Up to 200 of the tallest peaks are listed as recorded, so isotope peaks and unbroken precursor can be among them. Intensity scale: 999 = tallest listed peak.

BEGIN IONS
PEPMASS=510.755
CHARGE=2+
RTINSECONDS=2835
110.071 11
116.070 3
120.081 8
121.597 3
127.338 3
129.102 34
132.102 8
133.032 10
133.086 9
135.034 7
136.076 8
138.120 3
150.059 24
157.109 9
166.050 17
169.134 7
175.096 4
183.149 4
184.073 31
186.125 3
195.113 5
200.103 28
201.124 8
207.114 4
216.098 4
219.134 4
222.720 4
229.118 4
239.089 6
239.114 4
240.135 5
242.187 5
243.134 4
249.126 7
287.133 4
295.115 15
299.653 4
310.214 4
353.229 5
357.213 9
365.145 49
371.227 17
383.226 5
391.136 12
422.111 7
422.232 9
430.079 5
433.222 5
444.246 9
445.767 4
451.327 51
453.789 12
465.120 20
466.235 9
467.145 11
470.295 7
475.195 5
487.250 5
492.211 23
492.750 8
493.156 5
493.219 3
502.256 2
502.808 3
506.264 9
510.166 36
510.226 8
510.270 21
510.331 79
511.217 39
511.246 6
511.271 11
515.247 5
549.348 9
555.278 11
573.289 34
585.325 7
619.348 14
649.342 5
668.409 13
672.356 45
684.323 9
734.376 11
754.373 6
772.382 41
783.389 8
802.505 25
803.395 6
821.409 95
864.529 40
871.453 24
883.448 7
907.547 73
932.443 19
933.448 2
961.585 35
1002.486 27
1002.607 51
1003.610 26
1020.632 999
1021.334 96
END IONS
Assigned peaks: 150.059 y1, 200.103 b2, 249.126 y2, 287.133 b3, 466.235 y8-18^2+, 487.250 a5, 506.264 y4, 515.247 b5, 619.348 y5, 734.376 y6, 754.373 b7-18, 772.382 b7, 803.395 y7-18, 821.409 y7, 871.453 b8, 932.443 y8-17, 933.448 y8-17 isotope
Proposed peptide: AQSDLKEVM (very likely, 90%)
Chemical formula: C42H73N11O16S | Monoisotopic mass: 1019.4957 Da | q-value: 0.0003 | Observed mass: 1019.495 Da | Stretches of unproven order: A1-Q2, K6-E7
Likely also present: RPVPVPRSL [z=2] - 132.102 y1, 219.134 y2, 353.229 b3, 549.348 b5, 668.409 y6, 802.505 b7, 864.529 y8

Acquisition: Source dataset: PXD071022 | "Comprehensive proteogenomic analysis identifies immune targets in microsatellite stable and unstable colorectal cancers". The sample was taken from Homo sapiens. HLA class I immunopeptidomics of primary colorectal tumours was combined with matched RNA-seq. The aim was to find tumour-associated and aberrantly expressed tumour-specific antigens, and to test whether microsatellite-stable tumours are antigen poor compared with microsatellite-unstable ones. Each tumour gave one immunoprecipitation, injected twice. Recorded for this sample: material: primary tumor tissue (colon); clinical group: mucinous adenocarcinoma; extract: HLA class I peptides (W6/32 immunoprecipitation). No protease digestion was performed before the peptides were measured. Mass spectrometer used: Orbitrap Ascend.